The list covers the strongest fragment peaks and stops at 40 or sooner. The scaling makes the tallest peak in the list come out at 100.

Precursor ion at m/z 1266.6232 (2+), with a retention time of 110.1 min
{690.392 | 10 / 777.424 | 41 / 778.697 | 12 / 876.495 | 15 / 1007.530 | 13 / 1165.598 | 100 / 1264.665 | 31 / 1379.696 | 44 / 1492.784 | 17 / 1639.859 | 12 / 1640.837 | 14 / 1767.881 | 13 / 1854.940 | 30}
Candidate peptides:
- TAIDNYSQFIDVGTMVSPTVFAR | confident
Mods: none; Elemental formula: C113H174N28O36S; Calculated mass: 2531.2366 Da; Mass error: -1.9 ppm; Explained intensity: 89%; Bonds covered: 10 of 22; Organism: Cajanus cajan; Observed mass: 2531.232 Da; Stretches of unproven order: T1-Y6, S7-Q8, G13-T14, P18-R23
Peak identities: 1165.598 is y11 | 1379.696 is y13 | 777.424 is y7 | 1264.665 is y12 | 1854.940 is y17 | 1492.784 is y14 | 876.495 is y8 | 1007.530 is y9 | 1639.859 is y15 | 690.392 is y6

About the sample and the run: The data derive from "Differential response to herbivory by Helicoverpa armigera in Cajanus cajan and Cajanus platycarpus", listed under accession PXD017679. Origin (species): Cajanus cajan. Conditions of this sample: material: leaf. The proteins had been digested by trypsin. The experiment used Q Exactive HF as its mass spectrometer.